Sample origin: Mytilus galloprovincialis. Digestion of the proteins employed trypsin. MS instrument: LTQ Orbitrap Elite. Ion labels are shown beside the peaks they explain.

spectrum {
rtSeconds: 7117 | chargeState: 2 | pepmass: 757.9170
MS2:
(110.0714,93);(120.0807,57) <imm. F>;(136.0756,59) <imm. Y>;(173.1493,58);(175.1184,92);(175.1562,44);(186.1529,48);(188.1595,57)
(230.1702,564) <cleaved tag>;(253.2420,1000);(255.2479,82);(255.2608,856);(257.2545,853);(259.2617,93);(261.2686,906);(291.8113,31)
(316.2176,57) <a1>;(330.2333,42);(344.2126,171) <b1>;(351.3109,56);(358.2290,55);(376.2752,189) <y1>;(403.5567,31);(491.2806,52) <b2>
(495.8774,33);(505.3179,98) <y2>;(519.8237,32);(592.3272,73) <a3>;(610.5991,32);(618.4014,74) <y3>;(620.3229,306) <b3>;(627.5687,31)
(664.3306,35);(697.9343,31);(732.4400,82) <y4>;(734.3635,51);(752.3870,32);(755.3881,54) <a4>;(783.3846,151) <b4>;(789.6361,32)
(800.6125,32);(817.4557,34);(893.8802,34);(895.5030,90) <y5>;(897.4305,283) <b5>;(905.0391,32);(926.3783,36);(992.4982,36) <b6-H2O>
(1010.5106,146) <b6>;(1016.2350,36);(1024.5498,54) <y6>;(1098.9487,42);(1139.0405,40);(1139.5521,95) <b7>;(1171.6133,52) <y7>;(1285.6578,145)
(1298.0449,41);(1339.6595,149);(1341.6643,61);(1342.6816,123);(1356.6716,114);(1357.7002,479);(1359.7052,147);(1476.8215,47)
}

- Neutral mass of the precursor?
  1513.819 Da; that is (m/z − 1.00728) times 2.

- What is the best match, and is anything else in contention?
  * [+229.1629]-NFEYNLEK[+229.1629] - confident

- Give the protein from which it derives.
  non-specific serine/threonine protein kinase (MGAL_10B009719, A0A8B6DTD9), residues 519 to 526.

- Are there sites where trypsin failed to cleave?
  Zero missed sites.

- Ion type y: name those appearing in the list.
  y1, y2, y3, y4, y5, y6 and y7.

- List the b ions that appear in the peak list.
  b1, b2, b3, b4, b5, b6 and b7.